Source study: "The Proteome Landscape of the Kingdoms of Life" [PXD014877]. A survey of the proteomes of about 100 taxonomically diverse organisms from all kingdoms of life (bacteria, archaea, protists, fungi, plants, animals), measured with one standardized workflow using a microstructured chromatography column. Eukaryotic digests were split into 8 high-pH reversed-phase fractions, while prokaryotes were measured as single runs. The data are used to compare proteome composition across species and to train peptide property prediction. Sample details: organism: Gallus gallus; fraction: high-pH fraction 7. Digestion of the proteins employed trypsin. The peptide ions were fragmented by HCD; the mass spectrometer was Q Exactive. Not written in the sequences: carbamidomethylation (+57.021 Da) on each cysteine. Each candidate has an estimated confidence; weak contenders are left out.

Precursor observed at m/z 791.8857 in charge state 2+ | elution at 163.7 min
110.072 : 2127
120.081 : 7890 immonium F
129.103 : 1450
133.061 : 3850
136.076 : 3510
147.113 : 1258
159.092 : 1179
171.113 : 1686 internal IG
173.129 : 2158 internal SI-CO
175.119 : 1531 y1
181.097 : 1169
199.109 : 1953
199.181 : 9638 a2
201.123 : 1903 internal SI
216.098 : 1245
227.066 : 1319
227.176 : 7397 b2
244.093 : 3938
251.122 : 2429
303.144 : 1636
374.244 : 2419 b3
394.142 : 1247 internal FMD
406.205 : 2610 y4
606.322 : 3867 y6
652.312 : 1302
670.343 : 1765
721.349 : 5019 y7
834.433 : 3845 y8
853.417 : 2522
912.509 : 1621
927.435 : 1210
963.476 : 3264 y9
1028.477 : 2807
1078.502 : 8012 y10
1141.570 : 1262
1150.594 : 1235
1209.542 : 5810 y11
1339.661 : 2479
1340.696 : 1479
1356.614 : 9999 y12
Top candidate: IIFMDEIDSIGSSR, probable, 90%
Modified residues: none
Elemental formula: C68H111N17O24S
Monoisotopic mass: 1581.7709 Da
Share of listed intensity explained: 64%
Backbone bonds with an ion: 9 of 13
Measured neutral mass: 1581.757 Da
Peptide ends: one end was not made by the enzyme
Order not shown by the fragments: S9-I10, G11-S13